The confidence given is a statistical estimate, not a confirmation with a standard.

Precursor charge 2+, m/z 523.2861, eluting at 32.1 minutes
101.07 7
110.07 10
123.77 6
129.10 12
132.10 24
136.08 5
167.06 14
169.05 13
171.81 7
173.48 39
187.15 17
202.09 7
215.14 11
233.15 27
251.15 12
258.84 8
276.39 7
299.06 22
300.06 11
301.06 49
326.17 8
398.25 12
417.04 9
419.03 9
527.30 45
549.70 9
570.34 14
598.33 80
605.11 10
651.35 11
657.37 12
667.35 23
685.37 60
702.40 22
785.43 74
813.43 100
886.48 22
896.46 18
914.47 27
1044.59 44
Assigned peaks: 132.10 y1 +I, 233.15 y2 +T, 398.25 b3 +RLQ, 527.30 b4 +E, 598.33 b5 +A, 685.37 b6 +S, 813.43 b7 +Q, 914.47 b8 +T, 215.14 y2-H2O, 667.35 b6-H2O, 896.46 b8-H2O, 570.34 a5, 657.37 a6, 785.43 a7, 886.48 a8, 101.07 imm Q
Call: RLQEASQTI 99%
Modified residues: none
Chemical formula: C43H76N14O16
Calculated monoisotopic mass: 1044.5564 Da
Mass error: +1.2 ppm
Matched intensity: 60%
Cleavages seen: 6 of 8
Taxon: Homo sapiens
Neutral mass: 1044.558 Da

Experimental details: Derived from Homo sapiens. Sample conditions: run type: fraction series; strain: SK-N-MC expressing HLA-A*02:01; material: cells; health: Ewing sarcoma; treatment: untreated; extract: HLA class I peptides (bb7.2 immunoprecipitation); fraction: 1. Enzyme: none (no digestion step). Note that the instrument was Orbitrap Fusion.